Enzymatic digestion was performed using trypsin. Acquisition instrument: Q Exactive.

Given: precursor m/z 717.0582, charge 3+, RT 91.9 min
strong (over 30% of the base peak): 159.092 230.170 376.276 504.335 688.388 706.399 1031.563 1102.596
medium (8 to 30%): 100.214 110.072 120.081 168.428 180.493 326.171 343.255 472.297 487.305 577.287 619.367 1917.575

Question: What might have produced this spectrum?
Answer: [TMT6plex]-IEFSPLDAWNSGVQK[TMT6plex]
ID confidence: high

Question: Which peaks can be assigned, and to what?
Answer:
m/z 376.276: y(1)
m/z 504.335: y(2)
m/z 343.255: b(1)
m/z 472.297: b(2)
m/z 619.367: b(3)
m/z 706.399: b(4)
m/z 1031.563: b(7)
m/z 1102.596: b(8)
m/z 487.305: y(2)-NH3
m/z 688.388: b(4)-H2O
m/z 326.171: PLD internal
m/z 120.081: imm(F)
m/z 159.092: imm(W)
m/z 230.170: whole tag